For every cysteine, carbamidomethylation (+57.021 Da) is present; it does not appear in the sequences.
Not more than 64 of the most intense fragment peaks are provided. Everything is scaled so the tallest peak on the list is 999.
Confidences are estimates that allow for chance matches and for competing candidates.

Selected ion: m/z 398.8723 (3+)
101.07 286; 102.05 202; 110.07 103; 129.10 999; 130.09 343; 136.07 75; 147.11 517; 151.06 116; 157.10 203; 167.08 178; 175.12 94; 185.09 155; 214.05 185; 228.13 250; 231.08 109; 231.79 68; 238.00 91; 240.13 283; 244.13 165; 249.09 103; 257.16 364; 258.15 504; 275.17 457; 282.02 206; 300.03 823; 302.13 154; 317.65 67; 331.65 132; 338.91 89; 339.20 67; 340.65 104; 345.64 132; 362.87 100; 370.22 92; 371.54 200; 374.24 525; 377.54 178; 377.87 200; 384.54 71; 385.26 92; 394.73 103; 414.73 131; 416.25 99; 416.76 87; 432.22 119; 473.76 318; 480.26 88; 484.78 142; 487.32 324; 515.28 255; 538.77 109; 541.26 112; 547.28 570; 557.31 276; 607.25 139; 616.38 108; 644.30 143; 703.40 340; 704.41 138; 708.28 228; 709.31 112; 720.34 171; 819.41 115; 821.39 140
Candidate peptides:
  TM[+15.9949]DKSELVQK: 99%
Modifications: oxidation on M2
Formula: C49H87N13O19S
Calculated mass: 1193.5962 Da
Precursor mass error: -0.9 ppm
Intensity explained: 54%
Protein: 14-3-3 protein beta/alpha (YWHAB, P31946)
Precursor neutral mass: 1193.595 Da
Residues the ladder does not order: S5-E6
Ions assigned:
101.07 286 (Q immonium); 102.05 202 (E immonium); 110.07 103 (?); 129.10 999 (y1-H2O); 130.09 343 (y1-NH3); 136.07 75 (?); 147.11 517 (y1); 151.06 116 (?); 157.10 203 (?); 167.08 178 (?); 175.12 94 (?); 185.09 155 (b2-CH4SO); 214.05 185 (?); 228.13 250 (?); 231.08 109 (b2-H2O); 231.79 68 (?); 238.00 91 (?); 240.13 283 (?); 244.13 165 (?); 249.09 103 (b2); 257.16 364 (y2-H2O); 258.15 504 (y2-NH3); 275.17 457 (y2); 282.02 206 (?); 300.03 823 (?); 302.13 154 (?); 317.65 67 (?); 331.65 132 (?); 338.91 89 (?); 339.20 67 (?); 340.65 104 (?); 345.64 132 (b6-H2O++); 362.87 100 (?); 370.22 92 (?); 371.54 200 (?); 374.24 525 (y3); 377.54 178 (precursor-CH4SO+++); 377.87 200 (precursor-CH4SO+++ isotope); 384.54 71 (?); 385.26 92 (?); 394.73 103 (?); 414.73 131 (?); 416.25 99 (y7++); 416.76 87 (?); 432.22 119 (?); 473.76 318 (y8++); 480.26 88 (?); 484.78 142 (?); 487.32 324 (y4); 515.28 255 (y9-CH4SO++); 538.77 109 (?); 541.26 112 (?); 547.28 570 (y9++); 557.31 276 (?); 607.25 139 (?); 616.38 108 (?); 644.30 143 (?); 703.40 340 (y6); 704.41 138 (?); 708.28 228 (b6); 709.31 112 (?); 720.34 171 (?); 819.41 115 (?); 821.39 140 (?)

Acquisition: The origin of the sample is Homo sapiens. For digestion, trypsin was used. The method of fragmentation was HCD.